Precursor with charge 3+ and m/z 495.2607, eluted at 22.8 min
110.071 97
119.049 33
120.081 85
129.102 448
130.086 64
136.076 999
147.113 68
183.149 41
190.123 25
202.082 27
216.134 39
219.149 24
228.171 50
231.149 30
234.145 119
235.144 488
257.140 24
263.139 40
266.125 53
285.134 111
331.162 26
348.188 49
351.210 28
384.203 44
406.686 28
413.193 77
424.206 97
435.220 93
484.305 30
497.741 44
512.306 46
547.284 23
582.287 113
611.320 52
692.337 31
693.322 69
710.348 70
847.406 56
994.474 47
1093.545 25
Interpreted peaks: [(147.113, "y1 +K"), (234.145, "y2 +S"), (348.188, "y3 +N"), (435.220, "y4 +S"), (582.287, "y5 +F"), (710.348, "y6 +Q"), (847.406, "y7 +H"), (424.206, "y7 2+"), (994.474, "y8 +F"), (497.741, "y8 2+"), (1093.545, "y9 +V"), (611.320, "y10 2+ +K"), (263.139, "b2 +YV"), (129.102, "y1-H2O"), (130.086, "y1-NH3"), (216.134, "y2-H2O"), (331.162, "y3-NH3"), (692.337, "y6-H2O"), (693.322, "y6-NH3"), (235.144, "a2"), (202.082, "internal SN"), (228.171, "internal VK"), (257.140, "internal FH-CO"), (266.125, "internal HQ"), (285.134, "internal FH"), (384.203, "internal VFH"), (413.193, "internal FHQ"), (110.071, "imm(H)"), (120.081, "imm(F)"), (136.076, "imm(Y)")]
Possible sequences:
- YVKVFHQFSNSK - firm
Formula: C70H102N18O18
Precursor mass error: -1.1 ppm
Bond coverage: 10 of 11
Precursor neutral mass: 1482.760 Da
Order not shown by the fragments: Y1-V2

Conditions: Recorded for this sample: run type: standard. Fragmentation: HCD. Origin: chemical peptide synthesis.